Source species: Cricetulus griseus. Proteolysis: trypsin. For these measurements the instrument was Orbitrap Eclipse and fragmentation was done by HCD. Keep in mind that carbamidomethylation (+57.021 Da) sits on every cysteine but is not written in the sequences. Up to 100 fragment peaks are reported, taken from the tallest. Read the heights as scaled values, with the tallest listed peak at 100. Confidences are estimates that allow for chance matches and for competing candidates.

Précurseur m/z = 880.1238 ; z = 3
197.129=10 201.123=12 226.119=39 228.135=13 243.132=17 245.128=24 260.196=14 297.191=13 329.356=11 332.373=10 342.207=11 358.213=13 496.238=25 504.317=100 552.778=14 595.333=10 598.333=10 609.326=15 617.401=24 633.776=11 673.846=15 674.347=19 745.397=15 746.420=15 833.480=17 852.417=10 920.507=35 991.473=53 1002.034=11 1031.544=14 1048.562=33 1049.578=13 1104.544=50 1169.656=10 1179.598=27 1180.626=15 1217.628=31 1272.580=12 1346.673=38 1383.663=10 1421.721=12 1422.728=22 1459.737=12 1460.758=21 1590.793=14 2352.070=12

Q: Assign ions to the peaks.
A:
* 260.196 = y2+
* 504.317 = y4+
* 617.401 = y5+
* 833.480 = y7+
* 920.507 = y8+
* 1048.562 = y9+
* 1179.598 = y10+
* 1421.721 = y12+
* 243.132 = b4++
* 598.333 = b5+
* 745.397 = b6+
* 991.473 = b8+
* 496.238 = b8++
* 1104.544 = b9+
* 552.778 = b9++
* 1217.628 = b10+
* 609.326 = b10++
* 1346.673 = b11+
* 673.846 = b11++
* 1459.737 = b12+
* 1590.793 = b13+
* 1031.544 = y9-NH3+
* 245.128 = int. PF
* 358.213 = int. LPF
* 674.347 = b11++ 13C

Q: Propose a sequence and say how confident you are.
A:
1) NRDVLFMDLIELMQSSELPFIK: very high, 99%